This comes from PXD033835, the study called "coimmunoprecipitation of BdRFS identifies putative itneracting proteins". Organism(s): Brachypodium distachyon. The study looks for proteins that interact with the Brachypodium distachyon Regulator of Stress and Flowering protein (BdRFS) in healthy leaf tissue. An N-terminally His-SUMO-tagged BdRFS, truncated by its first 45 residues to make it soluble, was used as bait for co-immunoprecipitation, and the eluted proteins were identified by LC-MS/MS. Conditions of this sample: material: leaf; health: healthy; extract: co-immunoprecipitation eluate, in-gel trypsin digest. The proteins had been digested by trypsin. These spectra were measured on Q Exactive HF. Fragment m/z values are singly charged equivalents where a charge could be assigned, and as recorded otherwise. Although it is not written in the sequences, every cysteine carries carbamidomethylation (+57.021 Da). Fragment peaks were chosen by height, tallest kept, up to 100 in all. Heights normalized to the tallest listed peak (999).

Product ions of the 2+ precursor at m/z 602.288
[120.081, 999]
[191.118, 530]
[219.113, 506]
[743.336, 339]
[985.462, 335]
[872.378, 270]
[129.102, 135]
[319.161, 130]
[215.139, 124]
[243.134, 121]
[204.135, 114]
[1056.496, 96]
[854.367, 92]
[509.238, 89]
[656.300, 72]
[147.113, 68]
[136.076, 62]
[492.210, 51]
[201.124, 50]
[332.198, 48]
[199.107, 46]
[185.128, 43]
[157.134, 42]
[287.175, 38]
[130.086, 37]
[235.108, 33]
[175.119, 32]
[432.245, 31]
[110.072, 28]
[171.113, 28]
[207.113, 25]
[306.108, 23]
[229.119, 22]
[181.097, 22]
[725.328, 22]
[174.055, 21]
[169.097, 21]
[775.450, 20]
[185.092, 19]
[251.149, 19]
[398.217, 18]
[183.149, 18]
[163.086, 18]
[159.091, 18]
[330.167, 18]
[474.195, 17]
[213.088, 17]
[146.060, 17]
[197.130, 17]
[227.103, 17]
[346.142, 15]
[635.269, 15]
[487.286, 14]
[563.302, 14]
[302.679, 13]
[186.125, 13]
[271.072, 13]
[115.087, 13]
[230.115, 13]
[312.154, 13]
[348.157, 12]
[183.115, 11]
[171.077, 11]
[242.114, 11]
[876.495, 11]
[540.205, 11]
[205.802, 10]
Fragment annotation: y1 +K = 147.11; y2 +G = 204.14; y3 +D = 319.16; y4 +W[Trp->Kynurenin] = 509.24; y5 +F = 656.30; y6 +S = 743.34; y7 +E = 872.38; y8 +L = 985.46; y9 +A = 1056.50; b2 +FA = 219.11; b3 +L = 332.20; y1-H2O = 129.10; y1-NH3 = 130.09; y2-H2O = 186.13; y4-NH3 = 492.21; y6-H2O = 725.33; y7-H2O = 854.37; a2 = 191.12; internal-AL-CO = 157.13; internal-AL = 185.13; internal-SF-CO = 207.11; internal-LE-CO = 215.14; internal-SF = 235.11; internal-LE = 243.13; internal-W[Trp->Kynurenin]D = 306.11; internal-LES-H2O = 312.15; internal-LES = 330.17; internal-SFW[Trp->Kynurenin]D = 540.21; immonium F = 120.08; immonium W = 159.09
Top candidate: FALESFW[Trp->Kynurenin]DGK
Certainty: very likely, 90%
Could also be: none in contention
PTMs: oxidation to kynurenine on W7 | Chemical formula: C57H78N12O17 | Theoretical neutral mass: 1202.5608 Da | Bond coverage: 9 of 9 | Measured neutral mass: 1202.561 Da | Stretches of unproven order: none